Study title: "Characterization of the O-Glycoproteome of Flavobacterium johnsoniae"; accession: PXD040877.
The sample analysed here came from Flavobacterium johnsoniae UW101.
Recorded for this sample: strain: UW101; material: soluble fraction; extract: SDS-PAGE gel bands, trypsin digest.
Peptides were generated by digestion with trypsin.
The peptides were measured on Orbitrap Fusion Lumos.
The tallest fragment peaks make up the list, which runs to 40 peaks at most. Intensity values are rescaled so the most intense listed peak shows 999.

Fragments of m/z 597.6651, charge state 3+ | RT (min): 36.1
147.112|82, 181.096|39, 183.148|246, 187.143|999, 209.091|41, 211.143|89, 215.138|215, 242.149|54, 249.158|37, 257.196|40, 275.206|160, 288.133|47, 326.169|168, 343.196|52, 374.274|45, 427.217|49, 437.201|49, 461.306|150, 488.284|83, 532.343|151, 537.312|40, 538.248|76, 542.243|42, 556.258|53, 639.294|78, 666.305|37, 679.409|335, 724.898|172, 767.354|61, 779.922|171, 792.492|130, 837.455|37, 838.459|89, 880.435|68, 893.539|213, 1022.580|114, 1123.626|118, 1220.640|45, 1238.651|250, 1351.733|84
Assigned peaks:
147.112	y1
275.206	y2
374.274	y3
461.306	y4
532.343	y5
679.409	y6
792.492	y7
893.539	y8
1022.580	y9
1123.626	y10
1238.651	y11
1351.733	y12
724.898	y13++
215.138	b2
343.196	b3
257.196	y2-H2O
1220.640	y11-H2O
779.922	y14-H2O++
326.169	b3-NH3
880.435	b8-H2O
187.143	a2
183.148	internal-PL-CO
211.143	internal-PL
242.149	internal-LQ
427.217	internal-PLDT
556.258	internal-PLDTE
Matches:
1. TLQPLDTETIFASVKK: high
Modifications: none
Source protein: Dehydrogenase, E1 component (Fjoh_2840, A5FG15)
Position in protein: 571-586
Observed mass: 1789.973 Da
Residues whose order the peaks leave open: T1-L2